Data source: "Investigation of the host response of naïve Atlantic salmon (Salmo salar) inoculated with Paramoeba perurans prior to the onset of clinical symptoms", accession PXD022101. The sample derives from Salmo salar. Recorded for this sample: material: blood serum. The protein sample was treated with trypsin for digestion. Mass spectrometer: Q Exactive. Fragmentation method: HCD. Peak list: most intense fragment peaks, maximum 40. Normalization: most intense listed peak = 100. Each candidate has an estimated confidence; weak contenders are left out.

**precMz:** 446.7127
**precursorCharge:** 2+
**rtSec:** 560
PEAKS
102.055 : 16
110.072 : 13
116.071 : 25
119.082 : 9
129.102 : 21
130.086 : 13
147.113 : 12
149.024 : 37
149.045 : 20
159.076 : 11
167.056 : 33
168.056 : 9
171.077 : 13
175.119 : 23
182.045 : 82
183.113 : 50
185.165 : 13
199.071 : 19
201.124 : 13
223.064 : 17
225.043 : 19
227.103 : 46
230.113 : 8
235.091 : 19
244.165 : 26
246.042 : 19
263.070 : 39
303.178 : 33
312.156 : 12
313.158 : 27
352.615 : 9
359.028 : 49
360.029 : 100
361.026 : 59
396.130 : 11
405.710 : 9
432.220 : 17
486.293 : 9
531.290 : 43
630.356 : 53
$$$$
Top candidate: DM(+15.99)VVEQR (confident, 99%)
Mods: oxidation on M2; Elemental formula: C35H61N11O14S; Calculated monoisotopic mass: 891.4120 Da; Error: -1.3 ppm
Ion assignments: imm E 102.055; y1 175.119; b2-CH4SO 199.071; b2 263.070; y2 303.178; y3 432.220; y4 531.290; y5 630.356